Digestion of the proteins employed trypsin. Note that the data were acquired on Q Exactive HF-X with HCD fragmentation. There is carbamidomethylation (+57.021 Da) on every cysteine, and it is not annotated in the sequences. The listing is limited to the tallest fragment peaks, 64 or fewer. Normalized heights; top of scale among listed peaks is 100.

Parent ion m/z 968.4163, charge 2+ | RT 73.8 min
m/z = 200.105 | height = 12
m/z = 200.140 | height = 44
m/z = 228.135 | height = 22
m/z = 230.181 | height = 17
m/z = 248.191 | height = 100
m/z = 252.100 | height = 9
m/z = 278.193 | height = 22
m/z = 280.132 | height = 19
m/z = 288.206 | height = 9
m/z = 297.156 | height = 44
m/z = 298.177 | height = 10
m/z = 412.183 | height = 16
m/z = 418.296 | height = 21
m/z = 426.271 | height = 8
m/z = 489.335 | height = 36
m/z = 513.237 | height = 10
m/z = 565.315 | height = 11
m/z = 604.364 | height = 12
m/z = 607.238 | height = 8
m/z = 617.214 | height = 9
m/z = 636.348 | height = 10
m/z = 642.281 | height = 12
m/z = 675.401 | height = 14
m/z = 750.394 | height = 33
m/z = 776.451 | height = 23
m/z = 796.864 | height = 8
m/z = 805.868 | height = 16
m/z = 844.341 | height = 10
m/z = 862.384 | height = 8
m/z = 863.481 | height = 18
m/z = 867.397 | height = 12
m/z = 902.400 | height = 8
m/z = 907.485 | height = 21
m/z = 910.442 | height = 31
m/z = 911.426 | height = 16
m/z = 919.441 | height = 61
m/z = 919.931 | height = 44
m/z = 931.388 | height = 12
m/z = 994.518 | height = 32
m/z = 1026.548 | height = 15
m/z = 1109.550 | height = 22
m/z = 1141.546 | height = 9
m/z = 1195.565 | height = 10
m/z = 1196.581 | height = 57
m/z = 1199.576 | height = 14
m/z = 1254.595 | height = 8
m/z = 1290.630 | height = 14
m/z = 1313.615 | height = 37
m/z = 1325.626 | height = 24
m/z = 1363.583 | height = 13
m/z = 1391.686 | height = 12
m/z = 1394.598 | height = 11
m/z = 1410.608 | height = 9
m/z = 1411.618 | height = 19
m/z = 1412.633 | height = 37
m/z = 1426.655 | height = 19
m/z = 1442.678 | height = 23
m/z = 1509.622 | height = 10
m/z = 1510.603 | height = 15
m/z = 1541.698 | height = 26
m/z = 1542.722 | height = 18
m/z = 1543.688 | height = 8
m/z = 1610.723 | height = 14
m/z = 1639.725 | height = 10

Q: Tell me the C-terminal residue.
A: K = lysine.

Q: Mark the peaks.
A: 248.19 y2; 1196.58 y12; 200.14 a2; 297.16 b3-H3PO4; 489.34 y5; 994.52 y10; 1541.70 y15; 1325.63 y13; 776.45 y8; 228.14 b2; 1109.55 y11; 418.30 y4; 907.49 y9; 230.18 y2-H2O; 805.87 y16-H3PO4++; 412.18 b4-H3PO4; 675.40 y7; 1610.72 y16-H3PO4; 604.36 y6; 642.28 b6-H3PO4; 844.34 b8-H3PO4; 513.24 b5-H3PO4; 902.40 y17-H2O++

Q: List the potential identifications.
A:
- NLS[Phospho]DTESDSMTADAGLPK[Label:2H(4)], very strong

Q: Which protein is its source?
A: Uncharacterized protein C19orf44 (C19orf44, Q9H6X5), residues 112 to 129.

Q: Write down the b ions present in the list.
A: b2.

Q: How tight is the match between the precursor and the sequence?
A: theoretical_mz=968.4132; error=+3.2 ppm.

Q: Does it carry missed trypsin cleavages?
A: Missed sites: 0.